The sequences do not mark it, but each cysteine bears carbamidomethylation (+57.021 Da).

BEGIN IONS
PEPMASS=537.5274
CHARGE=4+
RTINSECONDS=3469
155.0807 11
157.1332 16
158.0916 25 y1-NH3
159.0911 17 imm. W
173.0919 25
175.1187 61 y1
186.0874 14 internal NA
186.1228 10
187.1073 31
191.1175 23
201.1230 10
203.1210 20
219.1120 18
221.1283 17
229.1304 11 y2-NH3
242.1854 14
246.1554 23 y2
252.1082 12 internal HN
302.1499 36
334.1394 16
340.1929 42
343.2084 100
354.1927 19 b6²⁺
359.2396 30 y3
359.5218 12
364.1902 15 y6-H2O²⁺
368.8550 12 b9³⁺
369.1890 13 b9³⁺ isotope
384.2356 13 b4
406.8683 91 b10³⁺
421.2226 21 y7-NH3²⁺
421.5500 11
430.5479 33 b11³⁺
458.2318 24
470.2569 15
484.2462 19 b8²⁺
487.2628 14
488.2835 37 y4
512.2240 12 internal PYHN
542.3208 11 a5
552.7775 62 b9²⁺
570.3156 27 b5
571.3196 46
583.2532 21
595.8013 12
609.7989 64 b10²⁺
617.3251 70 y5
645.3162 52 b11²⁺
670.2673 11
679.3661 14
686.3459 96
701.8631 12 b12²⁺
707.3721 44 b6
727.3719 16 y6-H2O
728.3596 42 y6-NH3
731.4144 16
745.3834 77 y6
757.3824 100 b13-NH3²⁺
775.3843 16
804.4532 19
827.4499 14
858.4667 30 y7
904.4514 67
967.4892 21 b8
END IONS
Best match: RGAVWHPYHNALQEELAR
Match confidence: 0.99
Not ruled out: none
Mods: none; Monoisotopic mass: 2146.0821 Da; Precursor mass error: -0.7 ppm; From protein: N-Formylglutamate amidohydrolase (hutG1, Q1LJF3); Residues: 124-141; Taxon: Cupriavidus metallidurans; Neutral mass: 2146.080 Da

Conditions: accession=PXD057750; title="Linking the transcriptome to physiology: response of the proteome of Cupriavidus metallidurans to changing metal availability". The sample analysed here came from Cupriavidus metallidurans CH34. Recorded for this sample: medium: Tris-buffered mineral salt medium with sodium gluconate. Cleaved with trypsin. Measured on Orbitrap Exploris 480 (HCD).